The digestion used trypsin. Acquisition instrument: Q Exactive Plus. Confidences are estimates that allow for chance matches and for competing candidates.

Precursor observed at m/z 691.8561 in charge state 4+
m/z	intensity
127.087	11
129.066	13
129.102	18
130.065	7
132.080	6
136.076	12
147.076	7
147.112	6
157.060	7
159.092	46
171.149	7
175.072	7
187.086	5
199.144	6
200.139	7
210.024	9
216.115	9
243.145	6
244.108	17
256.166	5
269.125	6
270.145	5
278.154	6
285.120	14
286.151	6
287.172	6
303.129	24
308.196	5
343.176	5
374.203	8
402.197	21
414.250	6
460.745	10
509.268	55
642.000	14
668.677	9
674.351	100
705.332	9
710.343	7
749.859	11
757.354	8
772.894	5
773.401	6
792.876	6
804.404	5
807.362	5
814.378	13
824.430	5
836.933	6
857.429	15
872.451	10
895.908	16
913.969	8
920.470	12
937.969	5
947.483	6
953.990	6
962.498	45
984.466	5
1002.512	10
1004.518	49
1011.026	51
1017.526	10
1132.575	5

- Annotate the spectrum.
  147.112: y1, 278.154: y2, 705.332: y6, 804.404: y7, 1004.518: y9, 857.429: y15++, 913.969: y16++, 962.498: y17++, 642.000: y17+++, 1011.026: y18++, 674.351: y18+++, 1132.575: y20++, 175.072: b2, 303.129: b3, 402.197: b4, 129.102: y1-H2O, 953.990: y17-NH3++, 1002.512: y18-NH3++, 157.060: b2-H2O, 285.120: b3-H2O, 920.470: b9-H2O, 147.076: a2, 374.203: a4, 171.149: internal VV-CO, 199.144: internal VV, 216.115: internal GW-CO, 244.108: internal GW, 256.166: internal VVG, 308.196: internal PPI, 343.176: internal VGW, 159.092: Imm-W

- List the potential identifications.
  SSQVVGWPPIGLHRMN[Deamidated]SLVNNQAMK
How sure: good, 90%
Alternatives: n/a